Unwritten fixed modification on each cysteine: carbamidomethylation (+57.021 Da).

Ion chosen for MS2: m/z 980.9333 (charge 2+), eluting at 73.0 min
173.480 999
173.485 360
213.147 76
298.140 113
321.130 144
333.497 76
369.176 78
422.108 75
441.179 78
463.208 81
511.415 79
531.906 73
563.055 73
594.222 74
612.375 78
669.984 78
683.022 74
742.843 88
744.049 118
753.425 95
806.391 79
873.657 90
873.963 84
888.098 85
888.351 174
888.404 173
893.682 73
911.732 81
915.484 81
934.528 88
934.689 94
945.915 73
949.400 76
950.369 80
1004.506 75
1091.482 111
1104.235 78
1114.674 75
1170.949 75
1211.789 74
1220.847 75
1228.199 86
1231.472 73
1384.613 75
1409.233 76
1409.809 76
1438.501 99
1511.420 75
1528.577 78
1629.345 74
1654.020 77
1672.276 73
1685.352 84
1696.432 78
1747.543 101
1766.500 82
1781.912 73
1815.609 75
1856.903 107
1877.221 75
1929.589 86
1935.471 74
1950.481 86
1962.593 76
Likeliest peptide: APEAAEDSVAAELEDCQR [about even, 60%]
Matched peaks: b3 298.14; b4 369.18; y3 463.21; y7 949.40; y9 1091.48

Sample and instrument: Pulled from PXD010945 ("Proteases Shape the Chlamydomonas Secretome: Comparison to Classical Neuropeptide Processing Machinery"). organism=Chlamydomonas reinhardtii. Soluble mating secretome separated by SDS-PAGE, gel slices in-gel digested with trypsin; nanoUPLC C18 reversed-phase, 3-35% acetonitrile gradient, Orbitrap Fusion DDA; Mascot search. Sample details: material: soluble secretome of mating gametes; extract: SDS-PAGE gel slice, tryptic digest. Digestion enzyme: trypsin. Data were collected with HCD fragmentation on Orbitrap Fusion.